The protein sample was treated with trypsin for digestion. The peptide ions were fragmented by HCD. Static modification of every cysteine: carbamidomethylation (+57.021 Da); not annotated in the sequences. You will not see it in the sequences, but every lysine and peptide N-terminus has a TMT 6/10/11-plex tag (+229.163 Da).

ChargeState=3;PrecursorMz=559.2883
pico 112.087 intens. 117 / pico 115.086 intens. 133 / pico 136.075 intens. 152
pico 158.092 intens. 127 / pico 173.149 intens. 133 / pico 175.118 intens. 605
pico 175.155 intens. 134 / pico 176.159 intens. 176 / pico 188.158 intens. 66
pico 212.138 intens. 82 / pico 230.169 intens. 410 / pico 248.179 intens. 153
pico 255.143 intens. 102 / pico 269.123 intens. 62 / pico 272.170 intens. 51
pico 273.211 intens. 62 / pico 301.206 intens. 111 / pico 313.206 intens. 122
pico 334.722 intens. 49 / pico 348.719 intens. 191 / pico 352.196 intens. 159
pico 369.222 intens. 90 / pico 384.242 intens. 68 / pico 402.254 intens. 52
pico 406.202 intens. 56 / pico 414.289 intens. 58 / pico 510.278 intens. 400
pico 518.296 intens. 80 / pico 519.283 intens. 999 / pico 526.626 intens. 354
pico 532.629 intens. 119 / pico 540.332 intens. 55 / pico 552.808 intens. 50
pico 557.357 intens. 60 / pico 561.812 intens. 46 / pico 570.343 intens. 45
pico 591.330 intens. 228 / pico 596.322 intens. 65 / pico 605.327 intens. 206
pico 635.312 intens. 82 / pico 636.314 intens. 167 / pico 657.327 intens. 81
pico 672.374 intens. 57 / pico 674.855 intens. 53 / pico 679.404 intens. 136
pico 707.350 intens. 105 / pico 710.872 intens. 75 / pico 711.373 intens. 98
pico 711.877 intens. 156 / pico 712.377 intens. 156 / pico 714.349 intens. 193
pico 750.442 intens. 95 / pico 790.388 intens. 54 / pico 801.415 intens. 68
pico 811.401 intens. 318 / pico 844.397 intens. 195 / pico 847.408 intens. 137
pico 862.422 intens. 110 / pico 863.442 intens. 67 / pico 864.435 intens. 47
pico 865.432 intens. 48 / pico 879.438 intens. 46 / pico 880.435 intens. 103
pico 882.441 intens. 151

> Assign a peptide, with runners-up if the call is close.
1) AIS(ph)GRAPGGGSSPPR (0.99)

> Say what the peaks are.
imm R-NH3 at 112.087, y1-NH3 at 158.092, y1 at 175.118, intact tag at 230.169, y2-NH3 at 255.143, int PGGG at 269.123, y2 at 272.170, a1 at 273.211, b1 at 301.206, b5-H3PO4(2+) at 348.719, y3-NH3 at 352.196, y3 at 369.222, b6-H3PO4(2+) at 384.242, y9(2+) at 406.202, b2 at 414.289, b10-H3PO4(2+) at 518.296, p-H3PO4(3+) at 526.626, b4-H3PO4 at 540.332, b11-H3PO4(2+) at 561.812, b12-H3PO4(2+) at 605.327, y7 at 657.327, y8 at 714.349, y9 at 811.401, y10-H2O at 864.435, y10-H2O M+1 at 865.432, y10 at 882.441

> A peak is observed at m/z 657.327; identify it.
The ion y7 gives the peak at m/z 657.327; it corresponds to the last 7 residues (GGSSPPR), charge 1+.